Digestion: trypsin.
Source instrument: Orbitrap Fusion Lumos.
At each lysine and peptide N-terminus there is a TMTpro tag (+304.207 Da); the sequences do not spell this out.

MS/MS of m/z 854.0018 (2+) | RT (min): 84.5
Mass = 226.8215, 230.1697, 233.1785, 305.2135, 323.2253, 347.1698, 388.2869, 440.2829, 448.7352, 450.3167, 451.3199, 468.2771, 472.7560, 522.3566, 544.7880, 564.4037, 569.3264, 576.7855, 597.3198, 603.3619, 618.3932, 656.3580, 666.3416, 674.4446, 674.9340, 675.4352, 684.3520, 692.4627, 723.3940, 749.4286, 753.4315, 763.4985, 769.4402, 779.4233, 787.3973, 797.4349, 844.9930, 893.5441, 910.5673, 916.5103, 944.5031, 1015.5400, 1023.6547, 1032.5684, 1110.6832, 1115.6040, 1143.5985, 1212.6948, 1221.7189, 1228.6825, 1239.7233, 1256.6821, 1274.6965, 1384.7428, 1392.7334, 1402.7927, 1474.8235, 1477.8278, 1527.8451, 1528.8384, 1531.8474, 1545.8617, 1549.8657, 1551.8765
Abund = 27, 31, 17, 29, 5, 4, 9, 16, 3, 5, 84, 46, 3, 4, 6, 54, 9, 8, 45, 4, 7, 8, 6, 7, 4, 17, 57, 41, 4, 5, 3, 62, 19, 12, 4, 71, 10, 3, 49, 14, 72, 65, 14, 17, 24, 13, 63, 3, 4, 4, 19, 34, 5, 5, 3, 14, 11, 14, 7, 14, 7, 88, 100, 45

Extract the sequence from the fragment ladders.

The precursor m/z of 854.0018 at charge 2+ translates to a neutral mass of 1705.989 Da.

The y series goes from the C-terminus, and its starting value is water plus a proton (19.018):
y1 451.3199: +432.3021 = K(+304.21)
y2 564.4037: +113.0838 = L/I
y3 692.4627: +128.0590 = Q
y4 763.4985: +71.0358 = A
y5 910.5673: +147.0688 = F
y6 1023.6547: +113.0874 = L/I
y7 1110.6832: +87.0285 = S
y8 1239.7233: +129.0401 = E
The whole peptide (MH+) lies 467.27 above the last y ion, matching Y with the terminal +304.21

b series, read from the N-terminus, beginning at a proton (1.007):
b1 468.2771: +467.2698 = Y with the terminal +304.21
b2 597.3198: +129.0427 = E
b3 684.3520: +87.0322 = S
b4 797.4349: +113.0829 = L/I
b5 944.5031: +147.0682 = F
b6 1015.5400: +71.0369 = A
b7 1143.5985: +128.0585 = Q
b8 1256.6821: +113.0836 = L/I
Interval from the last b ion to the full peptide (MH+ less H2O): 432.30 = K(+304.21)

This spectrum was matched to YESLFAQLK, which has a computed mass of 1705.990 Da. These steps cannot tell L from I.

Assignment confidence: 0.99
Fragment annotation:
305.2135,intact tag
347.1698,int(FAQ)
440.2829,a1
451.3199,y1
468.2771,b1
564.4037,y2
569.3264,a2
597.3198,b2
656.3580,a3
666.3416,b3-H2O
675.4352,y3-NH3
684.3520,b3
692.4627,y3
763.4985,y4
769.4402,a4
779.4233,b4-H2O
797.4349,b4
844.9930,p-H2O^2
893.5441,y5-NH3
910.5673,y5
916.5103,a5
944.5031,b5
1015.5400,b6
1023.6547,y6
1110.6832,y7
1115.6040,a7
1143.5985,b7
1221.7189,y8-H2O
1228.6825,a8
1239.7233,y8
1256.6821,b8